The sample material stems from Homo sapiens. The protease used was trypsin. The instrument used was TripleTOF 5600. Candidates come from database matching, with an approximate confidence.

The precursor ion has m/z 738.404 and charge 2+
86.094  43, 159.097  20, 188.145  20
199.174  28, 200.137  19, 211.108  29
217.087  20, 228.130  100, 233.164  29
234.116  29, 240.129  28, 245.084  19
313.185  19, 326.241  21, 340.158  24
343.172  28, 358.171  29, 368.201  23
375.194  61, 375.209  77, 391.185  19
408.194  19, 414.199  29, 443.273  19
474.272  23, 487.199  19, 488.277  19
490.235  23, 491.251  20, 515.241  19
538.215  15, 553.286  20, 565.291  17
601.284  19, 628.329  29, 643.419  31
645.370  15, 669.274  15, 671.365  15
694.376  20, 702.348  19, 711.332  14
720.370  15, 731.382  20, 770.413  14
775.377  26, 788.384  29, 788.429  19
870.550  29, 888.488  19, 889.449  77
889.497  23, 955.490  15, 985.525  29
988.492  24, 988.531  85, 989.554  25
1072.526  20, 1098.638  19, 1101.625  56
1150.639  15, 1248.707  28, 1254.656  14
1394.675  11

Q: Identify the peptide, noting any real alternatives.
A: LNFIVTGLQDIDK
Conf.: almost certain, 99%
Alternatives: none found

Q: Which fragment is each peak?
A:
| m/z | ion |
|---|---|
| 731.382 | y6 |
| 788.429 | y7 |
| 889.449 | y8 |
| 988.531 | y9 |
| 1101.625 | y10 |
| 1248.707 | y11 |
| 228.130 | b2 |
| 375.209 | b3 |
| 488.277 | b4 |
| 601.284 | y5-NH3 |
| 770.413 | y7-H2O |
| 211.108 | b2-NH3 |
| 358.171 | b3-NH3 |
| 671.365 | b6-NH3 |
| 200.137 | a2 |
| 414.199 | internal-GLQD |
| 474.272 | internal-NFIV |
| 86.094 | immonium L/I |

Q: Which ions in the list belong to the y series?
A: y6, y7, y8, y9, y10 and y11.

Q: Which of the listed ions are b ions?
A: b2, b3 and b4.